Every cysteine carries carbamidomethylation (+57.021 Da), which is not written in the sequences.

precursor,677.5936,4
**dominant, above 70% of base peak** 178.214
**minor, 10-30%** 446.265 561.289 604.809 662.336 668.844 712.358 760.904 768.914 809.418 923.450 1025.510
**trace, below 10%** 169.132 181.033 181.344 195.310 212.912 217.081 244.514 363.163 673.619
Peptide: LKHELTDEELQSLFTNFTN(+0.98)AVEK 90%
PTMs: deamidation on N19
Matched intensity: 39%
Stretches of unproven order: L1-L10, L13-T15, A20-K23
Fragment matches: 446.265 (y4) | 561.289 (y5 +N(+0.98)) | 662.336 (y6 +T) | 809.418 (y7 +F) | 923.450 (y8 +N) | 604.809 (b10++) | 668.844 (b11++ +Q) | 712.358 (b12++ +S)

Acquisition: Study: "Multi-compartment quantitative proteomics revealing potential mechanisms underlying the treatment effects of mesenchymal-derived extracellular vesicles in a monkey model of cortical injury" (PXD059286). The sample under study is from Macaca mulatta. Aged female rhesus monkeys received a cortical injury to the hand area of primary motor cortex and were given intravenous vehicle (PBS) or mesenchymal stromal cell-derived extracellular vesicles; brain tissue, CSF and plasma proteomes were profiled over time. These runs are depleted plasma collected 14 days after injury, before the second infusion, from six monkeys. Proteins were digested with trypsin. Instrument: Orbitrap Fusion Lumos (fragmentation by HCD).